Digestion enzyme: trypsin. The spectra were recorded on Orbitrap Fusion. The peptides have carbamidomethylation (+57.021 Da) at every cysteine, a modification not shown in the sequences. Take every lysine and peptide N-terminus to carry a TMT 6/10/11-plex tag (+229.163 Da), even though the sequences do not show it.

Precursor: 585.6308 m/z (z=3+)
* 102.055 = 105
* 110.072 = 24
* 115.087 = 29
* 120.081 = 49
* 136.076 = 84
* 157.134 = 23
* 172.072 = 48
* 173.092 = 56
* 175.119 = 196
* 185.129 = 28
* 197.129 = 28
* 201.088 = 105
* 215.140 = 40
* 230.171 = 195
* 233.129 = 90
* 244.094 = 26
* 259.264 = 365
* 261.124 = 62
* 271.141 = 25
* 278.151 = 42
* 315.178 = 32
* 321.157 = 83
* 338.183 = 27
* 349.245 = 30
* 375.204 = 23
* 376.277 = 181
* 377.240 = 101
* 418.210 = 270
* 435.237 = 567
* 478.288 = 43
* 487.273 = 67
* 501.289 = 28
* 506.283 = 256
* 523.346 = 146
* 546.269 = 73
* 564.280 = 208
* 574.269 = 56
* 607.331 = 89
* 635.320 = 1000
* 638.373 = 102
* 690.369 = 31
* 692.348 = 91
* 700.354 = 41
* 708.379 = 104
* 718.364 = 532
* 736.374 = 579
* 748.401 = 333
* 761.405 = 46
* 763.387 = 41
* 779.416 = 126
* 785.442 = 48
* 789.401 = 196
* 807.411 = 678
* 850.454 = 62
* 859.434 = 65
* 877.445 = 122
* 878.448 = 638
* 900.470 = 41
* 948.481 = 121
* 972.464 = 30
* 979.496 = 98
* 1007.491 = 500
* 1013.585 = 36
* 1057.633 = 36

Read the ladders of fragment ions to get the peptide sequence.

Since the precursor at m/z 585.6308 has charge 3+, its neutral mass is 1753.871 Da.

Beginning at water plus a proton (19.018), read the y ions from the C-terminus:
y1 175.119: +156.101 = R
y2 338.183: +163.064 = Y
y3 435.237: +97.054 = P
y4 564.280: +129.043 = E
y6 748.401: +184.121 = a gap consistent with A + L/I
y7 877.445: +129.044 = E
y8 948.481: +71.036 = A
Step from the last y ion to MH+: 806.40 = an open gap

Reading the b ions from the N-terminus, with a proton (1.007) as the start:
b1 377.240: +376.233 = F with the terminal +229.16
b2 506.283: +129.043 = E
b3 635.320: +129.037 = E
b4 736.374: +101.054 = T
b5 807.411: +71.037 = A
b6 878.448: +71.037 = A
b7 1007.491: +129.043 = E

Combined: FEETAAE{184.121}EPYR. These steps give only the mass of each gap.

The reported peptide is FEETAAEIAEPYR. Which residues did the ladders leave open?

IA accounts for the 184.121 gap (calc. 184.121).
The whole peptide comes to 1753.873 Da, against 1753.871 measured.

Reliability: 99%
Identified fragments:
y1	175.119
y2	338.183
y3	435.237
y4	564.280
y6	748.401
y7	877.445
y8	948.481
b1	377.240
b2	506.283
b3	635.320
b4	736.374
b5	807.411
b6	878.448
b7	1007.491
y2-NH3	321.157
y3-NH3	418.210
y4-H2O	546.269
y7-H2O	859.434
b4-H2O	718.364
b5-H2O	789.401
a1	349.245
a2	478.288
a3	607.331
a4	708.379
a5	779.416
a6	850.454
a7	979.496
internal IA-CO	157.134
internal TA	173.092
internal IA	185.129
internal AE	201.088
internal PY-CO	233.129
internal PY	261.124
E immonium	102.055
F immonium	120.081
Y immonium	136.076
whole tag	230.171